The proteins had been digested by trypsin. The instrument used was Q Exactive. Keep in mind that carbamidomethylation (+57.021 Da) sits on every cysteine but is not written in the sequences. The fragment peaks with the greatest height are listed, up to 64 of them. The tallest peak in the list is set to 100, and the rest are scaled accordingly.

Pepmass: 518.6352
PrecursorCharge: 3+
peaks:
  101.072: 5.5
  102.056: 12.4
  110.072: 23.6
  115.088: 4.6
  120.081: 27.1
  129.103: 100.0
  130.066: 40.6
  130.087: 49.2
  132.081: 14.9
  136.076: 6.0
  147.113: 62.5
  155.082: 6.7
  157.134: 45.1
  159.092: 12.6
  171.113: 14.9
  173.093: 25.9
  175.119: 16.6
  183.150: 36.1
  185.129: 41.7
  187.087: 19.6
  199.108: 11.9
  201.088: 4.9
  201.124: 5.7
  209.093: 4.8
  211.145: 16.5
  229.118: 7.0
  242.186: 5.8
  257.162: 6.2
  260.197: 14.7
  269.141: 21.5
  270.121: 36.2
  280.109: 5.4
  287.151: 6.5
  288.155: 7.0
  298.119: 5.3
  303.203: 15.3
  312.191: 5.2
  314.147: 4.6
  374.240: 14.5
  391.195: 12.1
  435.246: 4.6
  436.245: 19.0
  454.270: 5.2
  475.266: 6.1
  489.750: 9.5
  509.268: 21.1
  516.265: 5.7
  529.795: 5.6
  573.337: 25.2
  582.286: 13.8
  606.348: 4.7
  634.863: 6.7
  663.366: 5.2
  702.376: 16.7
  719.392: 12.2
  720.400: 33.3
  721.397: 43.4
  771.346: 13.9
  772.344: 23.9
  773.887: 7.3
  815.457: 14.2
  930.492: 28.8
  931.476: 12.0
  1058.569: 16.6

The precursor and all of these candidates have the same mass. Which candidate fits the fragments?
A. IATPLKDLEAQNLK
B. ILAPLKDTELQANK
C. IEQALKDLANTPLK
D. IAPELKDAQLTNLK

Final answer: A, IATPLKDLEAQNLK. Matched b and y ions by option: 10 for A, 3 for B, 3 for C and 4 for D.

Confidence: 99%
Annotation:
y1-H2O: 129.103
y1: 147.113
y1-NH3: 130.087
a2: 157.134
b2: 185.129
y8: 930.492
y5: 573.337
y6: 702.376
y2: 260.197
y3: 374.240
y7: 815.457
E immonium: 102.056
y11^2: 634.863
y2-H2O: 242.186
y9^2: 529.795
Q immonium: 101.072
int TPL: 312.191
int AQN: 314.147